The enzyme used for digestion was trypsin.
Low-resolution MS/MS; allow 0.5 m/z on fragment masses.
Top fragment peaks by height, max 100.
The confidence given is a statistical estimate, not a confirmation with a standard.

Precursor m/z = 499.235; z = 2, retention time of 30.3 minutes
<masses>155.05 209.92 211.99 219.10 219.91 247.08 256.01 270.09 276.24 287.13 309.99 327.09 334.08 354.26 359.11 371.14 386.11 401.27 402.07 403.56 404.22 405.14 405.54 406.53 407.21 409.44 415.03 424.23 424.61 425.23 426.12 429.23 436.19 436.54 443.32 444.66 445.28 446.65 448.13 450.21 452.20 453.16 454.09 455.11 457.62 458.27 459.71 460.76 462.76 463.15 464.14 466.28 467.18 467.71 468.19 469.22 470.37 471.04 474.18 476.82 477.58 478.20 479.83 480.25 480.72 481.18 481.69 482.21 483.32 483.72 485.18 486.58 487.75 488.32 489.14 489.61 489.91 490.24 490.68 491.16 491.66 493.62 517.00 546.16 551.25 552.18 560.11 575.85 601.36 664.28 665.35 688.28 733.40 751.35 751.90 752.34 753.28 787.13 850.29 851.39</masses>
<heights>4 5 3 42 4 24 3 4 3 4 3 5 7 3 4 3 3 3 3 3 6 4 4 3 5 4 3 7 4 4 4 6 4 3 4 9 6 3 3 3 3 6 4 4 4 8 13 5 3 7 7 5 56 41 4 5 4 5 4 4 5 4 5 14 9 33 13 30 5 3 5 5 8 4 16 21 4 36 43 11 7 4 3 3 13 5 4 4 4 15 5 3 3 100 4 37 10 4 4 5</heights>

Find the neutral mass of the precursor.
It is 996.455 Da, since (m/z − 1.00728) × 2 gives that value.

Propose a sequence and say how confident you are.
M[Oxidation]VSLM[Oxidation]QEK
Match confidence: 99%
Close rivals: none close

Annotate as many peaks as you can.
y6 751.35, parent-H2O++ 490.68, a2 219.10, b2 247.08, y5 664.28, y4 551.25, b3 334.08, y3 404.22, b4-H2O 429.23, b7 851.39, y4 M+1 552.18, y5 M+1 665.35

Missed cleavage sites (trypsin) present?
Zero.

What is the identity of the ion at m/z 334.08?
Peak m/z 334.08 -> b3: the first 3 residues (MVS), charge 1+.